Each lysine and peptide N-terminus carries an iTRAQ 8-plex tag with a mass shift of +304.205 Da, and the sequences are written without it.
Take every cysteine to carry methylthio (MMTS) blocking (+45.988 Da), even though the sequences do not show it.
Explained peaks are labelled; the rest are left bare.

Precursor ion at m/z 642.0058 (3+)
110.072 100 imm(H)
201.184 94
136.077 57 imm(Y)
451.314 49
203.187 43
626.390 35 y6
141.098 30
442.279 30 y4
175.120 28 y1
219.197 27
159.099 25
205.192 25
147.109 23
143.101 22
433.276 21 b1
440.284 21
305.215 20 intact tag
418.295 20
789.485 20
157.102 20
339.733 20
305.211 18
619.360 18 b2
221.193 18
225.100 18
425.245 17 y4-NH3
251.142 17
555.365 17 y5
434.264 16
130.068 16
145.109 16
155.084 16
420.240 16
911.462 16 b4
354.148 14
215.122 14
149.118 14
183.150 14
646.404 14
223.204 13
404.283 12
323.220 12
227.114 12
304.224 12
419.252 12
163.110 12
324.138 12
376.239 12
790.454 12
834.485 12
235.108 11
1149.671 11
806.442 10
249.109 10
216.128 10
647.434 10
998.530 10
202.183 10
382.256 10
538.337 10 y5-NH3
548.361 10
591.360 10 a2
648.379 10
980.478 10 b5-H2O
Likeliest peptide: QWYESHYALPLGR - firm, 99%
Modified residues: only the fixed ones
Formula: C83[13C]7H130N23[15N]O23
Mass error: +0.5 ppm
Share of listed intensity explained: 30%
Bond coverage: 7 of 12
From protein: Small ribosomal subunit protein eS8 (RPS8, P62241)
Protein positions: 111-123
Taxon: Homo sapiens
Neutral mass: 1922.996 Da

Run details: Origin (species): Homo sapiens. Proteins were digested with trypsin. MS/MS acquired on TripleTOF 5600.